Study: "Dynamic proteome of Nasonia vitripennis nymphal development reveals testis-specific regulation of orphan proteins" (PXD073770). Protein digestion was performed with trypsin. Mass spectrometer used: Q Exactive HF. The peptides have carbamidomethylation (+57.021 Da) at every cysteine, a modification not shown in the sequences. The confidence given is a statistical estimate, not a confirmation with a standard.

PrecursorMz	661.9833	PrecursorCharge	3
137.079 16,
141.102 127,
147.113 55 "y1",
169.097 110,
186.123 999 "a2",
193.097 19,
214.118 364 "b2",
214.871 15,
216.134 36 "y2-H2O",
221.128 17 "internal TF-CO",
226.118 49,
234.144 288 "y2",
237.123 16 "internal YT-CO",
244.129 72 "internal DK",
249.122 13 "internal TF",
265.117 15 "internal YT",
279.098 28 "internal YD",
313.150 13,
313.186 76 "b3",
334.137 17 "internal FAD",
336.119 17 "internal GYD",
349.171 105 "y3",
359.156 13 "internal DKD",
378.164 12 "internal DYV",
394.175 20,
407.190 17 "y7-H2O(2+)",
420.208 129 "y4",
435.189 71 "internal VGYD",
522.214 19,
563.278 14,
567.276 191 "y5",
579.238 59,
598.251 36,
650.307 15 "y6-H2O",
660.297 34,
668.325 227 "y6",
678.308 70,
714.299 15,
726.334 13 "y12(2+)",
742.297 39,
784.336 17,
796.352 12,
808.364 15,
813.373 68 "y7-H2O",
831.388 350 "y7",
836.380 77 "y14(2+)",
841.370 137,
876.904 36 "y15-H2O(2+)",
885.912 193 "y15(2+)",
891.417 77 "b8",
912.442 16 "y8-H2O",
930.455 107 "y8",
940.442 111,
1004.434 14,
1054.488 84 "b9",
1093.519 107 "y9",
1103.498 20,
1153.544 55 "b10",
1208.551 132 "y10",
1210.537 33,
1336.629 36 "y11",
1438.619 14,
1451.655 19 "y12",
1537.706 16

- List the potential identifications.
  NVVGYDKDYVYTFADSK
How sure: 99%

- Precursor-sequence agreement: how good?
  Using the theoretical m/z of 661.9827, one obtains an error of +1.0 ppm.

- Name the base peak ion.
  The peak at m/z 186.123 comes from a2, that is, the first 2 residues (NV), charge 1+, minus CO.

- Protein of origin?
  Apolipophorins (100120378, A0A7M7G5E8), residues 3266 to 3282.

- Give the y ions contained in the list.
  y1, y2, y3, y4, y5, y6, y7, y8, y9, y10, y11, y12, y14 and y15.